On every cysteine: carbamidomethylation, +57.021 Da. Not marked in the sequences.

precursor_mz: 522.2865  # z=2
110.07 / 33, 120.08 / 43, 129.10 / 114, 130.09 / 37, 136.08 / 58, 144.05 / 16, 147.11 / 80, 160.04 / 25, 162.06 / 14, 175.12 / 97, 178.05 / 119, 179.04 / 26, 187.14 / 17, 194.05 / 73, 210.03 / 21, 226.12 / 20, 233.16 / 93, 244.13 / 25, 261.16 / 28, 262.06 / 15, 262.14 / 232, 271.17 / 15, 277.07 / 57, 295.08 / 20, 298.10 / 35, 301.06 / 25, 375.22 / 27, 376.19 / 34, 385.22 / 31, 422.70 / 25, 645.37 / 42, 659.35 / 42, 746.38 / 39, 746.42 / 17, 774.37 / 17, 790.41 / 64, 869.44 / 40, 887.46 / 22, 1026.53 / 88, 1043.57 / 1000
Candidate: RIDAALNDR
Estimated probability: 0.90
Alternatives: none close
Modifications: none | Elemental formula: C42H74N16O15 | Error: +6.2 ppm | Share of listed intensity explained: 9% | Residues the ladder does not order: A4-D8
Ion assignments:
- y1, 175.12
- b3, 385.22
- y6, 659.35
- y7, 774.37
- b8, 869.44
- y8, 887.46

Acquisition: The protease here was trypsin. Processing: isotope clusters collapsed and converted to charge 1; other peaks left as measured.